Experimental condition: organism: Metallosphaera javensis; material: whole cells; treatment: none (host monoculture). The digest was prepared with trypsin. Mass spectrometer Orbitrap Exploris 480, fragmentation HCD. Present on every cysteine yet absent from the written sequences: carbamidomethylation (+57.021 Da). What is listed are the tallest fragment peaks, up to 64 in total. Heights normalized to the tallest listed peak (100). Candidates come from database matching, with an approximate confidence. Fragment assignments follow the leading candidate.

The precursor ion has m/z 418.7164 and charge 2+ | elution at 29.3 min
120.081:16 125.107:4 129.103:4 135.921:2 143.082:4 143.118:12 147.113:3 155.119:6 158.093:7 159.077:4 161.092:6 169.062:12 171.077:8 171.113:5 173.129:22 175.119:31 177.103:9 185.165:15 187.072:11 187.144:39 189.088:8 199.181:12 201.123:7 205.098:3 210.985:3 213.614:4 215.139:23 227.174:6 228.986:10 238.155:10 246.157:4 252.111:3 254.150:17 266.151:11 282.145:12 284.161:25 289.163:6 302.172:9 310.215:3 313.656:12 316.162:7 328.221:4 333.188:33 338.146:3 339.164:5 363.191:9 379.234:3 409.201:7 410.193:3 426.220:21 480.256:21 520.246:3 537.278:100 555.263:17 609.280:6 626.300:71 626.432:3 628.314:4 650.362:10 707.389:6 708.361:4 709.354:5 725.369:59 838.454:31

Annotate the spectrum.
y5 537.28
y3 333.19
y1 175.12
y4 480.26
immonium F 120.08
b3-H2O 282.15
b2-H2O 169.06
b2 187.07
y6 650.36
y1-NH3 158.09
y3-NH3 316.16
y7 707.39
b4-H2O 339.16
y2 246.16
a2 159.08

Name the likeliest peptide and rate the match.
- EGIGFSAR (near certain)

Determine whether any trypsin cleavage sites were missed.
Count: 0.

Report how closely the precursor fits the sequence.
Calculated m/z 418.7167 implies an error of -0.7 ppm.